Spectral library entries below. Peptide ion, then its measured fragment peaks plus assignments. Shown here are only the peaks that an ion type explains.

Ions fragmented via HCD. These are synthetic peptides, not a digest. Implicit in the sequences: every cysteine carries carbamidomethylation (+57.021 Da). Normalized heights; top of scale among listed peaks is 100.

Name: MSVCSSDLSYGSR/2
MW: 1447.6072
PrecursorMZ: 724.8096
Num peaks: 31
104.053 4 imm. M
133.043 4 imm. C(cam)
191.085 9 a2
201.069 15 b2-H2O
219.079 23 b2
260.106 13 internal-VC
300.137 47 b3-H2O
318.147 12 b3
319.172 16 y3
347.137 7 internal-SVC
450.182 7 a4
460.168 3 b4-H2O
478.178 12 b4
482.235 14 y4
557.234 5 y10-H2O++
566.240 41 y10++
569.267 33 y5
606.769 4 y11-H2O++
615.773 38 y11++
659.289 8 y12++
682.350 17 y6
715.803 12 precursor-H2O++
767.270 4 b7
797.378 18 y7
884.409 40 y8
953.434 4 y9-H2O
971.441 90 y9
1114.446 4 y10-NH3
1131.471 100 y10
1230.539 17 y11
1317.572 12 y12
Conf.: near certain

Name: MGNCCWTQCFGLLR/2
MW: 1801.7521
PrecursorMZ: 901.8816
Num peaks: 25
175.119 30 y1
288.203 27 y2
303.112 14 b3
401.288 10 y3
458.307 48 y4
463.141 18 b4
605.376 30 y5
623.175 14 b5
750.829 27 y11++
765.406 61 y6
781.260 7 a6
807.847 16 y12++
809.250 12 b6
836.355 14 y13++
892.871 25 precursor-H2O++
893.370 52 precursor-NH3++
893.466 45 y7
910.299 9 b7
994.512 100 y8
1038.356 8 b8
1180.591 72 y9
1198.382 6 b9
1340.622 52 y10
1500.652 17 y11
1628.646 7 b13
Conf.: near certain

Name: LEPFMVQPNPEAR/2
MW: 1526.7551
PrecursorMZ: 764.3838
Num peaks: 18
215.139 2 a2
243.134 4 b2
245.128 2 internal-PF
376.168 3 internal-PFM
472.252 1 y4
475.236 3 internal-PFMV
603.295 4 internal-PFMVQ
618.294 4 b5
634.807 2 y11-NH3++
643.320 100 y11++
683.346 19 y6
707.842 1 y12++
717.363 6 b6
811.404 10 y7
845.422 5 b7
910.472 6 y8
1041.512 3 y9
1285.634 4 y11
Conf.: near certain